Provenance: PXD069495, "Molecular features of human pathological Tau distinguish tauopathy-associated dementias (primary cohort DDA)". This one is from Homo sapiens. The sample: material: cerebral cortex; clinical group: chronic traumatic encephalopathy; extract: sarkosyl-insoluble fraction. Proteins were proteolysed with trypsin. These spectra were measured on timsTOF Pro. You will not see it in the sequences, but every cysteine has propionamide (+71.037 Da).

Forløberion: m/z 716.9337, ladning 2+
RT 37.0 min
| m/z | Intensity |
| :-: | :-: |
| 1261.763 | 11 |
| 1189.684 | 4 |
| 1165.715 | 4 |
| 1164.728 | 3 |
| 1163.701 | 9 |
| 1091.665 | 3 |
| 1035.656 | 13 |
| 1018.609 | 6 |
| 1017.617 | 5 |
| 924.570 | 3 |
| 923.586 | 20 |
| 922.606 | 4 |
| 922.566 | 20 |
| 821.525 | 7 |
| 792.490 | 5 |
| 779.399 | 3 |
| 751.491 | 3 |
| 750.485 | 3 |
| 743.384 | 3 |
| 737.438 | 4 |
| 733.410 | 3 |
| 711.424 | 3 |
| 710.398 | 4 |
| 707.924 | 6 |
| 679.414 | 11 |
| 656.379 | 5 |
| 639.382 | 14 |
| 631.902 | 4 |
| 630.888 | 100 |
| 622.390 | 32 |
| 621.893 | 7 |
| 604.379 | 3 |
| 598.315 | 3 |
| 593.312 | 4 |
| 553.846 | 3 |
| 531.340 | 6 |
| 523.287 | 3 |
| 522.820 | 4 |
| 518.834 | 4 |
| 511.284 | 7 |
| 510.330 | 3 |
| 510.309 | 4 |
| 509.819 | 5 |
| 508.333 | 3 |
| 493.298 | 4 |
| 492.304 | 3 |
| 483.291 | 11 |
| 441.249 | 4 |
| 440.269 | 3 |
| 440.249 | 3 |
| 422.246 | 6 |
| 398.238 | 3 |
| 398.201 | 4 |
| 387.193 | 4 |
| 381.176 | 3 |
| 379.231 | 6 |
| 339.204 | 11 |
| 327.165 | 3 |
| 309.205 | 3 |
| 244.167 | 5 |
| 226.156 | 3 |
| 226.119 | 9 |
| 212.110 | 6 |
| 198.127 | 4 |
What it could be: {"TAPGALTAKPPLAPK": "very high, 99%"}
PTMs: none
Chemical formula: C66H113N17O18
Error: +5.5 ppm
Share of listed intensity explained: 58%
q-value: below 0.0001
Protein: TBC1 domain family member 10B (TBC1D10B, Q4KMP7)
Protein positions: 160-174
Order taken from the database: T1-A2, P10-A13, P14-K15
Labelled peaks: y2 244.17, y6 622.39, y7 750.49, y8 821.53, y9 922.57, y10 1035.66, y11²⁺ 553.85, y12 1163.70, y13²⁺ 630.89, b4 327.17, b5 398.20, b6 511.28, b13 1189.68, y2-H2O 226.16, y10-NH3²⁺ 509.82, y13-H2O²⁺ 621.89, a6 483.29, prec-H2O²⁺ 707.92, int APG 226.12, int PGAL 339.20, int PPLA 379.23, int TAKP 398.24, int PGALT 440.25